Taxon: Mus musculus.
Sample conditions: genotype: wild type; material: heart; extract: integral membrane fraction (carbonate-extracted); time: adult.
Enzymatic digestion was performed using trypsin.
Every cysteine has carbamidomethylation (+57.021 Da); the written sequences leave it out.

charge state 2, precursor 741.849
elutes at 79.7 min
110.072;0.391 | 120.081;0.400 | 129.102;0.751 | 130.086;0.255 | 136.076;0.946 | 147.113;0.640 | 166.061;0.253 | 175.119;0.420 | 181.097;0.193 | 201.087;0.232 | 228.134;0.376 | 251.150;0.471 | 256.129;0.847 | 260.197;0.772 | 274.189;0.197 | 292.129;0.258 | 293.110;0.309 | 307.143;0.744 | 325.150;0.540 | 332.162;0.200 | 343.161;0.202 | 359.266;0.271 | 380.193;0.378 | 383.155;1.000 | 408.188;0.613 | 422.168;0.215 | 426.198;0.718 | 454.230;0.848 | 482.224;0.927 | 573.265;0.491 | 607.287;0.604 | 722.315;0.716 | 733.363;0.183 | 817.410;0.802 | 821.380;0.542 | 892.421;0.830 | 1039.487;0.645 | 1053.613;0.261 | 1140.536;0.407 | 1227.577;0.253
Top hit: (fo)-NLSTFAVDGKDCK (confidence 90%)
Calculated mass: 1481.6820 Da | Matched intensity: 51% | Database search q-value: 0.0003 | From protein: Glutamine amidotransferase-like class 1 domain-containing protein 3, mitochondrial (Gatd3, Q9D172) | Protein's organism: Mus musculus
Explained peaks:
| m/z | ion |
|---|---|
| 120.081 | immonium F |
| 129.102 | y1-H2O |
| 130.086 | y1-NH3 |
| 147.113 | y1 |
| 228.134 | a2 |
| 256.129 | b2 |
| 307.143 | y2 |
| 325.150 | b3-H2O |
| 343.161 | b3 |
| 422.168 | y3 |
| 426.198 | b4-H2O |
| 573.265 | b5-H2O |
| 607.287 | y5 |
| 722.315 | y6 |
| 821.380 | y7 |
| 892.421 | y8 |
| 1039.487 | y9 |
| 1140.536 | y10 |
| 1227.577 | y11 |